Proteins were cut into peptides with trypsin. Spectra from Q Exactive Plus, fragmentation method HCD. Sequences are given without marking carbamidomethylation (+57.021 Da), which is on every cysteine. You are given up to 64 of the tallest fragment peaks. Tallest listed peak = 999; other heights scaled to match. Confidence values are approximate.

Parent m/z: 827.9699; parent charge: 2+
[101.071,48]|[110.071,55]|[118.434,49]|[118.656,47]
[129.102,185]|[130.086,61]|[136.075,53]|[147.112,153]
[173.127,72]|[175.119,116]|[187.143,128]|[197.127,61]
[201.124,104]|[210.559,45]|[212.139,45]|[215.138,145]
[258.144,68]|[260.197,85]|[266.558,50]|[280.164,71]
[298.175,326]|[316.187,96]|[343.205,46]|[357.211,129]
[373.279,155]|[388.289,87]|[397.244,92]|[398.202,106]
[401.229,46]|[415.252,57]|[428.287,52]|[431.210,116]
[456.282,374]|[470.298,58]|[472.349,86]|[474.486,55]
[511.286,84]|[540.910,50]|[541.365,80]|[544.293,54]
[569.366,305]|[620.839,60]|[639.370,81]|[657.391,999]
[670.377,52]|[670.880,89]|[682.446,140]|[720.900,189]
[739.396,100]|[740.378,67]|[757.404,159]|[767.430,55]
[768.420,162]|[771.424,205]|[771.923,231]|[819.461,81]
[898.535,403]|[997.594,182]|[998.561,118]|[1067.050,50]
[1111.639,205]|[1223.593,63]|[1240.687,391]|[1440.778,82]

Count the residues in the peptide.
The peptide is 15 residues long.

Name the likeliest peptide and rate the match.
ITTVENVLQPGDKLK 0.99

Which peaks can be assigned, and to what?
101.071 is Q immonium, 129.102 is y1-H2O, 130.086 is y1-NH3, 147.112 is y1, 173.127 is internal TV-CO, 187.143 is a2, 197.127 is b2-H2O, 201.124 is internal TV, 215.138 is b2, 260.197 is y2, 298.175 is b3-H2O, 316.187 is b3, 357.211 is internal DKL, 388.289 is y3, 397.244 is b4-H2O, 398.202 is internal PGDK, 415.252 is b4, 431.210 is internal TTVE, 511.286 is internal PGDKL, 544.293 is b5, 620.839 is y11 2+, 639.370 is y6-H2O, 657.391 is y6, 670.377 is y12 2+, 720.900 is y13 2+, 739.396 is b7-H2O, 740.378 is b7-NH3, 757.404 is b7, 767.430 is y7-H2O, 768.420 is y7-NH3, 771.424 is y14 2+, 771.923 is y14 2+ iso1, 819.461 is p-NH3 2+, 898.535 is y8, 997.594 is y9, 998.561 is b9, 1111.639 is y10, 1240.687 is y11, 1440.778 is y13

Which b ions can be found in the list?
b2, b3, b4, b5, b7 and b9.

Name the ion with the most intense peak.
The m/z 657.391 peak is y6, meaning the last 6 residues (PGDKLK), charge 1+.